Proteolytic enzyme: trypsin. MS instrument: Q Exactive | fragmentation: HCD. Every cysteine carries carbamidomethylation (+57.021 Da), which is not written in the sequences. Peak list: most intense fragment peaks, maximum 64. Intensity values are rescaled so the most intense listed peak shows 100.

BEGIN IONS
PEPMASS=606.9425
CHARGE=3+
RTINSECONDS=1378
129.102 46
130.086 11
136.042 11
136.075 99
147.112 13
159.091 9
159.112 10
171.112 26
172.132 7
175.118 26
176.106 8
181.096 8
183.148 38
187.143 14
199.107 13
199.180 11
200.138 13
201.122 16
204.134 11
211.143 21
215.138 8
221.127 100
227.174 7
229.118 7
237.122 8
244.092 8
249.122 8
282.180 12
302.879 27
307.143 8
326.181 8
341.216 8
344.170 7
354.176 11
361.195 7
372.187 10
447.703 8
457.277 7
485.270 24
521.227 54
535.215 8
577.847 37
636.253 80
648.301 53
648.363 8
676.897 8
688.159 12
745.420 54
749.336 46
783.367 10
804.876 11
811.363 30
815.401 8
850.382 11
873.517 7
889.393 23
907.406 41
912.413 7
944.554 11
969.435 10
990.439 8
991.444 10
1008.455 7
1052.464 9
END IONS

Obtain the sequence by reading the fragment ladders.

With m/z 606.9425 and charge 3+, the precursor has a neutral mass of 1817.806 Da.

y-ion series, C-terminus onward, starting at 19.018 (water plus a proton):
y1 175.118: +156.100 = R
y2 361.195: +186.077 = W
y3 521.227: +160.032 = C(+57.02)
y4 636.253: +115.026 = D
y5 749.336: +113.083 = L/I
y6 850.382: +101.046 = T
y7 907.406: +57.024 = G
y8 1008.455: +101.049 = T
Whole peptide (MH+) minus the last y ion: 810.36 = residues not identified by this step

b series from the N-terminal end, starting value H+ (1.007):
b ion 372.187: +371.180 = residues not identified by this step
b ion 485.270: +113.083 = L/I
b ion 648.301: +163.031 = M(+31.99)
b ion 811.363: +163.062 = Y
b ion 912.413: +101.050 = T
b ion 969.435: +57.022 = G

These steps get as far as [371.180 Da]LM[+31.9898]YTGTLDCWR, leaving the gaps open. Each L may be isoleucine.

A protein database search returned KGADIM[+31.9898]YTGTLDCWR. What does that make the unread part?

371.180: KGAD, 371.180 by calculation
Whole peptide: calculated 1817.808 Da, measured 1817.806.

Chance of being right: 90%
Identified fragments: Imm-Y (136.075); y4 (636.253); y3 (521.227); b6 (648.301); y5 (749.336); y7 (907.406); b7 (811.363); y1 (175.118); b5 (485.270); y7-18 (889.393); int. DI-28 (201.122); int. TL-28 (187.143); y6 (850.382); b4-18 (354.176); b9 (969.435); a7 (783.367); b4 (372.187); Imm-W (159.091); b10-18 (1052.464); int. GAD (244.092); b8-18^2 (447.703); int. TL (215.138); y8-18 (990.439); int. DI (229.118); y2-17 (344.170); y2 (361.195); a5 (457.277); b8 (912.413); y8 (1008.455)